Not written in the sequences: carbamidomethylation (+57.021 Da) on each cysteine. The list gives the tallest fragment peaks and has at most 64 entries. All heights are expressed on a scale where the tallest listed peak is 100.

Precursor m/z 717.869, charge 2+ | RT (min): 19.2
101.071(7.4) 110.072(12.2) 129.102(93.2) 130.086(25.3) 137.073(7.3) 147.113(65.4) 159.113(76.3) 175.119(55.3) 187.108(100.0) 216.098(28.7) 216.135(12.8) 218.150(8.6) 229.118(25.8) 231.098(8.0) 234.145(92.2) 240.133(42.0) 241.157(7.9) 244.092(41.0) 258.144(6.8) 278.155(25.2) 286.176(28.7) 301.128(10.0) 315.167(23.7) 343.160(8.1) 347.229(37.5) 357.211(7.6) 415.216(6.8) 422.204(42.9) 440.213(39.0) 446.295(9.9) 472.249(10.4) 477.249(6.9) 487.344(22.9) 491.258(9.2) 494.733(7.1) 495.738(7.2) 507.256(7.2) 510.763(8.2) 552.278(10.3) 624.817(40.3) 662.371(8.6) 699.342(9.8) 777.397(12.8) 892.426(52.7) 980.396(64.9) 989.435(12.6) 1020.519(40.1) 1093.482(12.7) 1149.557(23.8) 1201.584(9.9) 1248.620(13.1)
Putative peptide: SVVEKN[+0.9840]DSEVISK
ID confidence: 99%
Modified residues: deamidation on N6
Formula: C60H103N15O25
Theoretical neutral mass: 1433.7250 Da
Intensity explained: 63%
Bonds covered: 10 of 12
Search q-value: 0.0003
From protein: Alpha-1,4 glucan phosphorylase (glgP, Q1D055)
Location: 274-286
Species: Myxococcus xanthus
Order not shown by the fragments: S1-V2, S8-E9
Explained peaks:
- 147.113: y1
- 234.145: y2
- 347.229: y3
- 446.295: y4
- 662.371: y6
- 777.397: y7
- 892.426: y8
- 1020.519: y9
- 510.763: y9^2+
- 1149.557: y10
- 1248.620: y11
- 624.817: y11^2+
- 187.108: b2
- 286.176: b3
- 415.216: b4
- 989.435: b9
- 1201.584: b11
- 129.102: y1-18
- 130.086: y1-17
- 216.135: y2-18
- 159.113: a2
- 229.118: int. VE
- 240.133: int. EK-18
- 258.144: int. EK
- 357.211: int. VEK

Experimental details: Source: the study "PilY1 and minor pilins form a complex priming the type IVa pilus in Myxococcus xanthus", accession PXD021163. organism=Myxococcus xanthus DK 1622. The peptides come from proteins digested with trypsin. Measured on Q Exactive.